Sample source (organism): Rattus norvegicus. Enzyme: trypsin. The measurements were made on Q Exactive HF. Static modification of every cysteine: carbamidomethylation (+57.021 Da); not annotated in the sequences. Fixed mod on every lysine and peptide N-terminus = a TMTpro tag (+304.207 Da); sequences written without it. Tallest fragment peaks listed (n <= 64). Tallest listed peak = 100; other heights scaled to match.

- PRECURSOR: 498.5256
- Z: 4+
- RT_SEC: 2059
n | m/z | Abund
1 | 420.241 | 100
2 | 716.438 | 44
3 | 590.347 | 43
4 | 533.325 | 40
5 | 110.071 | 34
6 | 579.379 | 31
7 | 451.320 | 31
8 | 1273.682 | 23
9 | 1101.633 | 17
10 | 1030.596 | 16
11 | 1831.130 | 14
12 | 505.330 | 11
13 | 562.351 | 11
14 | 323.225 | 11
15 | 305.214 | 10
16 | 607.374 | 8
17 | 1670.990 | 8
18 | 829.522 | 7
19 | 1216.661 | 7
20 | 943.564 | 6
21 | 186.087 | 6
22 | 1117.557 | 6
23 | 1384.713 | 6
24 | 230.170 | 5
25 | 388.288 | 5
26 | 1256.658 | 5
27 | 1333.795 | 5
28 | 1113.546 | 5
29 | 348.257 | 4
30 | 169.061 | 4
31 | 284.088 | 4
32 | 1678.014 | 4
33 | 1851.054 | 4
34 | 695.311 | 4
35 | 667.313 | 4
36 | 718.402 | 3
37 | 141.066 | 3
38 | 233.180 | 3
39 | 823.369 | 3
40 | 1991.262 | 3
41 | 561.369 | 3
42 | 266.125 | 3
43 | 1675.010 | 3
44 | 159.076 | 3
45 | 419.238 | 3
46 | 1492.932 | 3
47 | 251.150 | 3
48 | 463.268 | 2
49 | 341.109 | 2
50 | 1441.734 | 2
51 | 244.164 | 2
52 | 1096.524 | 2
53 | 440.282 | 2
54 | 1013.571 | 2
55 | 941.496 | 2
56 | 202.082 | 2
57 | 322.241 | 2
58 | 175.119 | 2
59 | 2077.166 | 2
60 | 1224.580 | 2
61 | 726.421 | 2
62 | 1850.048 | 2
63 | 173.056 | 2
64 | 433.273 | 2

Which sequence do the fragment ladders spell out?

The precursor has m/z 498.5256 and charge 4+, which gives a neutral mass of 1990.073 Da.

Here is the y series, read from the C-terminus and starting from water plus a proton (19.018):
y1 451.320: +432.302 = K(+304.21)
y2 579.379: +128.059 = Q
y3 716.438: +137.059 = H
y4 829.522: +113.084 = L/I
y5 943.564: +114.042 = N
y6 1030.596: +87.032 = S
y7 1101.633: +71.037 = A
y8 1216.661: +115.028 = D
y9 1273.682: +57.021 = G
Whole peptide (MH+) minus the last y ion: 717.40 = residues not identified by this step

From a start of one proton (1.007), the b ions read from the N-terminal end:
b1 420.241: +419.234 = D with the terminal +304.21
b2 533.325: +113.084 = L/I
b3 590.347: +57.022 = G
b4 718.402: +128.055 = Q

This spectrum was matched to DIGQGDASNLHQK, which has a computed mass of 1990.073 Da. The steps do not tell L from I, so the letters chosen there are not shown by the ladders.

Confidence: 0.99
What each peak is: 110.071 = immonium H | 141.066 = int. AS-H2O | 159.076 = int. AS | 173.056 = int. GD | 186.087 = int. GQ | 202.082 = int. SN | 251.150 = int. LH | 266.125 = int. HQ | 305.214 = intact tag | 420.241 = b1 | 451.320 = y1 | 505.330 = a2 | 533.325 = b2 | 561.369 = y2-H2O | 562.351 = a3 | 579.379 = y2 | 590.347 = b3 | 716.438 = y3 | 718.402 = b4 | 829.522 = y4 | 943.564 = y5 | 1013.571 = y6-NH3 | 1030.596 = y6 | 1101.633 = y7 | 1216.661 = y8 | 1256.658 = y9-NH3 | 1273.682 = y9 | 1384.713 = y10-NH3 | 1441.734 = y11-NH3